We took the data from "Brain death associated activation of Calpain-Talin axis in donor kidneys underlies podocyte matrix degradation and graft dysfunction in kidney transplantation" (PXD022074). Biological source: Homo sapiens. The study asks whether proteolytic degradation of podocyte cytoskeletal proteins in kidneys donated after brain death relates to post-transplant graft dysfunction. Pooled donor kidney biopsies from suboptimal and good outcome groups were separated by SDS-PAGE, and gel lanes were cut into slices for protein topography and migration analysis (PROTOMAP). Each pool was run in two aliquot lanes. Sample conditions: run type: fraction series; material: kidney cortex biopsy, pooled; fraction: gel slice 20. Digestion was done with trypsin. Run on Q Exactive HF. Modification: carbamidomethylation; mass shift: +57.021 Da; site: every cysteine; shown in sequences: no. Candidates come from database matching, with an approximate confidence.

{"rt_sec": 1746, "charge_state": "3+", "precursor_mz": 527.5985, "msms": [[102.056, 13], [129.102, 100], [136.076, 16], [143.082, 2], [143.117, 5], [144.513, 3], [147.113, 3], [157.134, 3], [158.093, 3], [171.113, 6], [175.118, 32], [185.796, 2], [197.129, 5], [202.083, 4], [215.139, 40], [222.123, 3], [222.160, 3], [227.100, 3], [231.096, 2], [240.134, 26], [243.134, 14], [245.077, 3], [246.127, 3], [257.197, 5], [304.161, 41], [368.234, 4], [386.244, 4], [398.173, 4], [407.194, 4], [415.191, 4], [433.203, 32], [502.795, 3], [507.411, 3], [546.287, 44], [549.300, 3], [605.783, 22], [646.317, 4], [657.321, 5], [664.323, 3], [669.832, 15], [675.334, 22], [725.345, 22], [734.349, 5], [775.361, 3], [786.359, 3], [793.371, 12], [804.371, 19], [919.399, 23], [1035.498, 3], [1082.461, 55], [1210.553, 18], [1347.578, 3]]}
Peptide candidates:
1. IEKKYDEELEER: 0.99
Elemental formula: C68H109N17O26; Explained intensity: 68%; Taxon: Homo sapiens; Neutral mass: 1579.774 Da; Residues the ladder does not order: none
Matched peaks: 102.056 (imm(E)); 136.076 (imm(Y)); 158.093 (y1-17); 175.118 (y1); 215.139 (a2); 243.134 (b2); 245.077 (int DE); 257.197 (int KK); 304.161 (y2); 407.194 (int KYD); 415.191 (y3-18); 433.203 (y3); 546.287 (y4); 549.300 (int EKKY); 605.783 (y9^2); 657.321 (y5-18); 669.832 (y10^2); 675.334 (y5); 725.345 (y11-18^2); 734.349 (y11^2); 786.359 (y6-18); 804.371 (y6); 919.399 (y7); 1035.498 (b8); 1082.461 (y8); 1210.553 (y9)